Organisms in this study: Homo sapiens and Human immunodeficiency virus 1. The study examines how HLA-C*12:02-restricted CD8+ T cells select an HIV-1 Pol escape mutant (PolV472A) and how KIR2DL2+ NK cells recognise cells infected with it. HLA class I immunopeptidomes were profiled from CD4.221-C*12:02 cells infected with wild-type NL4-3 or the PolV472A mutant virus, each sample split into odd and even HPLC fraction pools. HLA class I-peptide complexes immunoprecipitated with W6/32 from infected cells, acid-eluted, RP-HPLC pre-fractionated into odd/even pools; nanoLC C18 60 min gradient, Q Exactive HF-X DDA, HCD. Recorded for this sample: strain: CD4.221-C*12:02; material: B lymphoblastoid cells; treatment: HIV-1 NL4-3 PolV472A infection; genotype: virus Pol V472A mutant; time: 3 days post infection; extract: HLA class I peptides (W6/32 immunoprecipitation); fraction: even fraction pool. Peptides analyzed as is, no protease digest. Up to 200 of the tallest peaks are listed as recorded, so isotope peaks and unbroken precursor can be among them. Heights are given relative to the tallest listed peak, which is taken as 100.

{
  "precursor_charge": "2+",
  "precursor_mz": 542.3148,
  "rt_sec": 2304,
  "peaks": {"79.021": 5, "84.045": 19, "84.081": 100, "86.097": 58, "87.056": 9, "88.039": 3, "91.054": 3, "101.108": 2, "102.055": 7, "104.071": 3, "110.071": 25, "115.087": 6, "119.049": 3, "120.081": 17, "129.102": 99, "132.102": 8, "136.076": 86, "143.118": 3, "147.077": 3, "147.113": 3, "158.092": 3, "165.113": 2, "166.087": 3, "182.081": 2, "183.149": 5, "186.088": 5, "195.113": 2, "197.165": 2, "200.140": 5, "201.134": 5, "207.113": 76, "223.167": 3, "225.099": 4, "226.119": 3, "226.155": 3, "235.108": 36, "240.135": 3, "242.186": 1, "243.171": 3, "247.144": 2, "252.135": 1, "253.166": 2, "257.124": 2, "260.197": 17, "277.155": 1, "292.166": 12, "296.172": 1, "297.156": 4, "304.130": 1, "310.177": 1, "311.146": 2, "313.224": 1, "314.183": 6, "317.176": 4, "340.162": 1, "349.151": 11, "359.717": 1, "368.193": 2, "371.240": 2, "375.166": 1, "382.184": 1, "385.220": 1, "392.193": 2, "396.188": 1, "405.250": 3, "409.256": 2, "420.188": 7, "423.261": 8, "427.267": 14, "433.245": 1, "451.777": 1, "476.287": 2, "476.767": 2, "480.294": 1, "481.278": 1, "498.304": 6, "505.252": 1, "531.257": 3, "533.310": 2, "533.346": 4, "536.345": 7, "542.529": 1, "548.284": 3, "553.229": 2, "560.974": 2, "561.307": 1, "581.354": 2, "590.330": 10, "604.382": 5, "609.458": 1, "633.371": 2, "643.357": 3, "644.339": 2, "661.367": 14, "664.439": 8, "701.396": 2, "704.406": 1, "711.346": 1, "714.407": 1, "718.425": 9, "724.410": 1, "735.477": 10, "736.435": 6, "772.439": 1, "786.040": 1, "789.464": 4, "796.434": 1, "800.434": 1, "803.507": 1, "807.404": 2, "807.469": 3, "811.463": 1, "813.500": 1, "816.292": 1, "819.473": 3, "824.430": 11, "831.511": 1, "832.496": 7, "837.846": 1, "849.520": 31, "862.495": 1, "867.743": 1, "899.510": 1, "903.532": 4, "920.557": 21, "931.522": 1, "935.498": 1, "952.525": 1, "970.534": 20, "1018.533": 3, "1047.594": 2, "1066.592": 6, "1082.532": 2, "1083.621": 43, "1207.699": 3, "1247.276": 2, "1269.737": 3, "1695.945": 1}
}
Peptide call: YANAKIYKL
ID confidence: secure, 99%
PTMs: none; Formula: C52H82N12O13; Mass error: +2.4 ppm; Intensity explained: 64%; Bonds covered: 8 of 8; Taxon: Homo sapiens; Order taken from the database: none
Peak annotations: K-NH3 immonium (84.08) | L/I immonium (86.10) | N immonium (87.06) | K immonium (101.11) | y1 (132.10) | Y immonium (136.08) | int. AN-CO (158.09) | int. AN (186.09) | int. AK (200.14) | a2 (207.11) | b2 (235.11) | y2-H2O (242.19) | y2-NH3 (243.17) | int. ANA (257.12) | y2 (260.20) | int. IY (277.16) | int. YK (292.17) | int. AKI (313.22) | int. NAK (314.18) | b3 (349.15) | int. ANAK (385.22) | a4 (392.19) | y3-H2O (405.25) | b4 (420.19) | y3 (423.26) | int. NAKI (427.27) | int. AKIY (476.29) | b8++ (476.77) | b5-NH3 (531.26) | precursor-H2O++ (533.31) | int. KIYK (533.35) | y4 (536.35) | b5 (548.28) | a6 (633.37) | b6-H2O (643.36) | b6-NH3 (644.34) | b6 (661.37) | y5 (664.44) | y6 (735.48) | a7 (796.43) | b7-NH3 (807.40) | b7 (824.43) | y7-NH3 (832.50) | y7 (849.52) | y8-NH3 (903.53) | y8 (920.56) | b8-NH3 (935.50) | b8 (952.53) | precursor (1083.62)